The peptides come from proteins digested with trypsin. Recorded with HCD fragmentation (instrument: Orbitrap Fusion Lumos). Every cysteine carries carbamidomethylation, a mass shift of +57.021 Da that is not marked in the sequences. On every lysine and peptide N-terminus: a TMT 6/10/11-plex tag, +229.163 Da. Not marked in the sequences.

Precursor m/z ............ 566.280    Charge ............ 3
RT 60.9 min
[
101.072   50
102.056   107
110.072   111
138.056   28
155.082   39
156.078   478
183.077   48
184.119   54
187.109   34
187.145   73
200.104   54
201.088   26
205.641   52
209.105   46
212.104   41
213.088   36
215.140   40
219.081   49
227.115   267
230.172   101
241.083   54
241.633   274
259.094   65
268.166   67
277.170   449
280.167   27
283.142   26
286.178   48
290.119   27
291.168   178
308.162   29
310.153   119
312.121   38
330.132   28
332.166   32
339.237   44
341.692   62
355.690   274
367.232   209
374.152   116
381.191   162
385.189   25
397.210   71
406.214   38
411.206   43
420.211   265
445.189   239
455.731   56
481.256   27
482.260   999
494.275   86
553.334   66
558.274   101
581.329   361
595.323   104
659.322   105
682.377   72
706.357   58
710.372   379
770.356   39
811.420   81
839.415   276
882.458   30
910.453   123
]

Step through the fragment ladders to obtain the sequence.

The neutral mass is 1695.818 Da for the 3+ precursor at m/z 566.280.

y series, read from the C-terminus, beginning at water plus a proton (19.018):
y1 156.078: +137.060 = H
y2 227.115: +71.037 = A
y3 374.152: +147.037 = M(+15.99)
y4 445.189: +71.037 = A
y5 558.274: +113.085 = L/I
y6 659.322: +101.048 = T
Last y -> MH+ (whole peptide): 1037.50 = a gap, not read here

With a proton (1.007) as the starting point, the b ladder from the N-terminus reads:
b1 367.232: +366.225 = H with the terminal +229.16
b2 482.260: +115.028 = D
b3 581.329: +99.069 = V
b4 710.372: +129.043 = E
b5 839.415: +129.043 = E
b6 910.453: +71.038 = A

Between the cleavages of b 910.453 and y 659.322, by the precursor mass: 128.06 = Q

Peptide match HDVEEAQTLAM[Oxidation]AH; calc. mass 1695.809 Da. These steps cannot tell L from I.

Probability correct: 0.99
Fragment annotation: imm. Q at 101.072; imm. E at 102.056; imm. H at 110.072; y1 at 156.078; internal EA-H2O at 183.077; b1²⁺ at 184.119; internal TL-CO at 187.145; internal AQ at 200.104; internal EA at 201.088; y2-H2O at 209.105; internal TL at 215.140; internal AM[Oxidation] at 219.081; y2 at 227.115; intact tag at 230.172; internal EE-H2O at 241.083; b2²⁺ at 241.633; internal EE at 259.094; internal TLA-H2O at 268.166; internal TLA at 286.178; internal AM[Oxidation]A at 290.119; b3²⁺ at 291.168; y3-CH4SO at 310.153; internal EEA-H2O at 312.121; internal EEA at 330.132; internal LAM[Oxidation] at 332.166; a1 at 339.237; b4²⁺ at 355.690; b1 at 367.232; y3 at 374.152; y4-CH4SO at 381.191; y7-H2O²⁺ at 385.189; b5-H2O²⁺ at 411.206; b5²⁺ at 420.211; y4 at 445.189; b6²⁺ at 455.731; b2 at 482.260; y5-CH4SO at 494.275; a3 at 553.334; y5 at 558.274; b3 at 581.329; y6-CH4SO at 595.323; y6 at 659.322; a4 at 682.377; b4 at 710.372; y7-NH3 at 770.356; a5 at 811.420; b5 at 839.415; a6 at 882.458; b6 at 910.453